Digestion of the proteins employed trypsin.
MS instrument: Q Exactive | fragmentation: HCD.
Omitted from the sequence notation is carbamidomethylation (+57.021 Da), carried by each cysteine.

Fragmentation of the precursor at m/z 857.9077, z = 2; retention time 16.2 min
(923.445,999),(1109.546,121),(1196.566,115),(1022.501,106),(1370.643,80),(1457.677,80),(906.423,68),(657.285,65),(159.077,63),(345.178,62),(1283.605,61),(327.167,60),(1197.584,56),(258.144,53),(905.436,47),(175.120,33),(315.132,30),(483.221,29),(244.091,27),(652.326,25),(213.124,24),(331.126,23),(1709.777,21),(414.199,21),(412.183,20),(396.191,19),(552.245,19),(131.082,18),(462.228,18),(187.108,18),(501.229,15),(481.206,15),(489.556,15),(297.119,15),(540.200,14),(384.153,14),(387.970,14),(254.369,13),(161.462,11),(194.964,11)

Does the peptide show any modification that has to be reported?
No, nothing to report.

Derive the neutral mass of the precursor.
Evaluating 2 × (m/z − 1.00728) gives 1713.801 Da.

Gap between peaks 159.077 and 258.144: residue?
Here the gap is 99.067, a match for valine (V) with its residue mass of 99.068.

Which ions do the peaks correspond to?
175.120 = y1 | 652.326 = y6 | 923.445 = y9 | 462.228 = y9++ | 1022.501 = y10 | 1109.546 = y11 | 1196.566 = y12 | 1283.605 = y13 | 1370.643 = y14 | 1457.677 = y15 | 159.077 = b2 | 258.144 = b3 | 345.178 = b4 | 905.436 = y9-H2O | 906.423 = y9-NH3 | 327.167 = b4-H2O | 414.199 = b5-H2O | 501.229 = b6-H2O | 131.082 = a2 | 187.108 = int. VS

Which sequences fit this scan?
SAVSSSSSVPSSSTSTTR 99%

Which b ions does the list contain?
b2, b3 and b4.

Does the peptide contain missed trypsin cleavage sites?
None were missed.